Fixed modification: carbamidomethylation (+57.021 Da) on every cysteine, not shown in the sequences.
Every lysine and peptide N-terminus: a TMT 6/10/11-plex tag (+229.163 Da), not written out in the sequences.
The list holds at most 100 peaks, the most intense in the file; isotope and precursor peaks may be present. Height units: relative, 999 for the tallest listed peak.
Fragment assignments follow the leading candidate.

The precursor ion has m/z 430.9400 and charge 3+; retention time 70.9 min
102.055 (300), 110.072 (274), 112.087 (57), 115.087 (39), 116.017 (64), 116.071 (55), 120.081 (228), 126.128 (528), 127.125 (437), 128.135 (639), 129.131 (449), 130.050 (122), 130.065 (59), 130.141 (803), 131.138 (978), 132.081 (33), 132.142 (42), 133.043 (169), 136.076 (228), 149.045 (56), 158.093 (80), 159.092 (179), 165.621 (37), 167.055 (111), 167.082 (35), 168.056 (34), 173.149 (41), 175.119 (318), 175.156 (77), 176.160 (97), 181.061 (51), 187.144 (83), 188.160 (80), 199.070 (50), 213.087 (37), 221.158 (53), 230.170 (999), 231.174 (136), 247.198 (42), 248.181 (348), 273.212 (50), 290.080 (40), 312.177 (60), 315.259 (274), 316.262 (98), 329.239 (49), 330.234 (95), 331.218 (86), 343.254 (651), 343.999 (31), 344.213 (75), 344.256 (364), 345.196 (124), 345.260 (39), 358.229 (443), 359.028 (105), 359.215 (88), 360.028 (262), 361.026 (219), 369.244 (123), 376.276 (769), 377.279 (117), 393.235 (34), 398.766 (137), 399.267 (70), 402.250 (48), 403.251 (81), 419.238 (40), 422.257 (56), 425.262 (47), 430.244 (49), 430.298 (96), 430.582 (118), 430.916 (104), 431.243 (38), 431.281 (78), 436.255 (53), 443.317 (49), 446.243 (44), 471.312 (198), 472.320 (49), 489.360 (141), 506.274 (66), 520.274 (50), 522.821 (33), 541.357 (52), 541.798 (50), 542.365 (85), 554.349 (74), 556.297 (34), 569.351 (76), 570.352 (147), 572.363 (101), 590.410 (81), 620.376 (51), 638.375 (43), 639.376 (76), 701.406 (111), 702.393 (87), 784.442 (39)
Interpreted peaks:
102.055,imm E
126.128,tag reporter
127.125,tag reporter
128.135,tag reporter
129.131,tag reporter
130.141,tag reporter
131.138,tag reporter
132.142,tag reporter iso1
230.170,tag ion
231.174,tag ion iso1
330.234,a1
358.229,b1
376.276,y1
377.279,y1 iso1
425.262,prec-NH3+++
443.317,a2
471.312,b2
472.320,b2 iso1
489.360,y2
554.349,b3-H2O
572.363,b3
590.410,y3
701.406,b4
784.442,b5-H2O
Peptide call: QLTETIK
Certainty: 0.98
PTMs: only the fixed ones | Monoisotopic mass: 1289.7960 Da | Mass error: +1.6 ppm | Cleavages seen: 6 of 6 | Measured neutral mass: 1289.798 Da | Order not fixed by the main ion series: none

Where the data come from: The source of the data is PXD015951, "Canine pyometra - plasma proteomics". This one is from Canis lupus familiaris. Conditions of this sample: material: blood plasma. Enzymatic digestion was performed using trypsin. The instrument in this experiment was Q Exactive Plus.